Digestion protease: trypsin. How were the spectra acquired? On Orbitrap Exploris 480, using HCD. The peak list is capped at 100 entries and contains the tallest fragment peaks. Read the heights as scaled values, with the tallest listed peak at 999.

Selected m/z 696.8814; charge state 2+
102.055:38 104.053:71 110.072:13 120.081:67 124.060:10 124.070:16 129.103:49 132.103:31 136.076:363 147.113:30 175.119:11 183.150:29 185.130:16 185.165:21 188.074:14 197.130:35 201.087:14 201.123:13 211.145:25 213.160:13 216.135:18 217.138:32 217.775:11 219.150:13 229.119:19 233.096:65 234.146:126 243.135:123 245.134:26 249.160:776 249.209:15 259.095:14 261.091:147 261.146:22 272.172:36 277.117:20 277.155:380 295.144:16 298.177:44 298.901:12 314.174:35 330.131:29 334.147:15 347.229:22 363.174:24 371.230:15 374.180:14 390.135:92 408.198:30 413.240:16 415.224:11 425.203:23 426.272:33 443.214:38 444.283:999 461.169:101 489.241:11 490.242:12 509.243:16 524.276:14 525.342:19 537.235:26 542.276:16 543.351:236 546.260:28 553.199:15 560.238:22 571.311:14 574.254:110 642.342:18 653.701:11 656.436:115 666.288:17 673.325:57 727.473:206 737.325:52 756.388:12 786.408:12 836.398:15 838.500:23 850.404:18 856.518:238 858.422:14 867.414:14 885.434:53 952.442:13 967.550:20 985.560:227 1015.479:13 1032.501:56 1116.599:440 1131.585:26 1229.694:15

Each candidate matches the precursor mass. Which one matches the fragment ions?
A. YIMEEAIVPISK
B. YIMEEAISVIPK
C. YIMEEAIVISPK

A. b and y ions with a match: 17 for A, 14 for B and 15 for C.

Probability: 0.99
Peaks accounted for:
147.113  y1
234.146  y2
347.229  y3
444.283  y4
543.351  y5
656.436  y6
727.473  y7
856.518  y8
985.560  y9
1116.599  y10
1229.694  y11
277.155  b2
408.198  b3
537.235  b4
666.288  b5
737.325  b6
850.404  b7
129.103  y1-H2O
216.135  y2-H2O
426.272  y4-H2O
525.342  y5-H2O
838.500  y8-H2O
967.550  y9-H2O
249.160  a2
509.243  a4
183.150  internal PI-CO
185.130  internal AI
185.165  internal IV-CO
197.130  internal VP
201.087  internal EA
201.123  internal IS
211.145  internal PI
213.160  internal IV
217.138  internal IM-CO
233.096  internal ME-CO
245.134  internal IM
259.095  internal EE
261.091  internal ME
298.177  internal PIS
314.174  internal EAI
330.131  internal EEA
390.135  internal MEE
413.240  internal EAIV
443.214  internal EEAI
461.169  internal MEEA
102.055  immonium E
104.053  immonium M
136.076  immonium Y
Looks chimeric with: EKIEAAGGEFVEL/2 at m/z 696.36, with y1 132.103, y2 261.146, b3 371.230, b5 571.311, b8 756.388, b9 885.434, b10 1032.501